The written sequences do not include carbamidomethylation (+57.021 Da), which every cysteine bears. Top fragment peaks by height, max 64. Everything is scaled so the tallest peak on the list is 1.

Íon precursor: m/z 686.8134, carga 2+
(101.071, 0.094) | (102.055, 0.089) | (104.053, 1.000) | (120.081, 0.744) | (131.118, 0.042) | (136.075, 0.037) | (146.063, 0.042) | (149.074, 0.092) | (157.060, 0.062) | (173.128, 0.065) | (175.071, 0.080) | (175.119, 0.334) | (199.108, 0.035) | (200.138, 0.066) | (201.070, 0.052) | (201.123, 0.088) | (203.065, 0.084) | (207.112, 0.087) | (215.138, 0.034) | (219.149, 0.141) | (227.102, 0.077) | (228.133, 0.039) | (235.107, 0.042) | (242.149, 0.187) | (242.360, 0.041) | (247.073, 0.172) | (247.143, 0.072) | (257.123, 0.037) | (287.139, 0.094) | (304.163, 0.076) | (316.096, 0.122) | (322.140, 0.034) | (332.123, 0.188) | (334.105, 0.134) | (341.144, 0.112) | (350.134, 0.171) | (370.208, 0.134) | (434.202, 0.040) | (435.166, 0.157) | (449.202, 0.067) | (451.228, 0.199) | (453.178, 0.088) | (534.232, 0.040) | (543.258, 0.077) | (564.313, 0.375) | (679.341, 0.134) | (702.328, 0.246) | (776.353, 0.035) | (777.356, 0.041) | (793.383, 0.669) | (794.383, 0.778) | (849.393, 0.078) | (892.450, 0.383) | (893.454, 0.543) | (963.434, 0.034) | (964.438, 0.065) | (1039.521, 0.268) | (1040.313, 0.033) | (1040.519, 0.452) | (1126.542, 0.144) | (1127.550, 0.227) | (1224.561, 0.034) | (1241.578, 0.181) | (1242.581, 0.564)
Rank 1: MN(+0.98)SFVNDIFER (high)
Monoisotopic mass: 1371.6129 Da | Mass error: -0.5 ppm | Intensity explained: 56% | Bond coverage: 10 of 10 | Order not shown by the fragments: none
Marked peaks: immonium M = 104.053, immonium F = 120.081, y6 = 793.383, y7 = 892.450, y4 = 564.313, y1 = 175.119, y8 = 1039.521, y3 = 451.228, int(N(+0.98)SF-H2O) = 332.123, y10 = 1241.578, b2 = 247.073, int(N(+0.98)SF) = 350.134, y9 = 1126.542, int(FV-CO) = 219.149, y5 = 679.341, b3 = 334.105, b3-H2O = 316.096, y2-NH3 = 287.139, immonium E = 102.055, int(SF-CO) = 207.112, int(N(+0.98)S) = 203.065, int(N(+0.98)S-CO) = 175.071, y2 = 304.163, int(FV) = 247.143, int(N(+0.98)SFV) = 449.202, int(SF) = 235.107, y3-NH3 = 434.202, y6-NH3 = 776.353, y10-NH3 = 1224.561

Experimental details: Organism: Homo sapiens. Conditions of this sample: strain: HCA2-hTert; material: primary fibroblasts; genotype: ATG7 knockout; treatment: heavy SILAC labeling (13C6 Arg, 13C6 Lys); time: 6 days of labeling; medium: SILAC MEM with 15% dialyzed FBS; setting: confluent quiescent culture. Fragmentation technique: HCD.